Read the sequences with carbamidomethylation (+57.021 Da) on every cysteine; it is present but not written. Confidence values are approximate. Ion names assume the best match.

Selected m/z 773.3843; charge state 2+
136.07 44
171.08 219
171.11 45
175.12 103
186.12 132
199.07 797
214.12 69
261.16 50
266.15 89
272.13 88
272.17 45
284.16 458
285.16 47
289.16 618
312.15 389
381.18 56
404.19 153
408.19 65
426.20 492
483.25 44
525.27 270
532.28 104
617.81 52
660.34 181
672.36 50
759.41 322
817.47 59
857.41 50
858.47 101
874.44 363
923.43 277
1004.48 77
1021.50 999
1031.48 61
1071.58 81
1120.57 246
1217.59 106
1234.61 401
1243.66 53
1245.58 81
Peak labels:
* 175.12 = y1+
* 289.16 = y2+
* 404.19 = y3+
* 532.28 = y4+
* 660.34 = y5+
* 759.41 = y6+
* 874.44 = y7+
* 1021.50 = y8+
* 1120.57 = y9+
* 1234.61 = y10+
* 617.81 = y10++
* 199.07 = b2+
* 312.15 = b3+
* 426.20 = b4+
* 525.27 = b5+
* 272.13 = y2-NH3+
* 857.41 = y7-NH3+
* 1004.48 = y8-NH3+
* 1217.59 = y10-NH3+
* 408.19 = b4-H2O+
* 171.08 = a2+
* 284.16 = a3+
* 171.11 = internal GI
* 186.12 = internal NV-CO
* 214.12 = internal NV
Proposed sequence: [Delta:H(2)C(2)]-DGINVFDVQKDNR
Certainty: 0.90
PTMs: an acetaldehyde adduct on the N-terminus
Precursor mass error: -2.8 ppm
Intensity explained: 86%
Backbone bonds with an ion: 11 of 12
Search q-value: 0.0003
From protein: Porin (Fjoh_1779, A5FJ03)
Observed mass: 1544.754 Da

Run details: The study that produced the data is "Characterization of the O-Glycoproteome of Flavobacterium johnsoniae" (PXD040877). The analysed material came from Flavobacterium johnsoniae UW101. Sample details: strain: UW101; extract: SDS-PAGE gel bands, trypsin digest. The digesting enzyme was trypsin. Analysis was carried out on Orbitrap Fusion Lumos.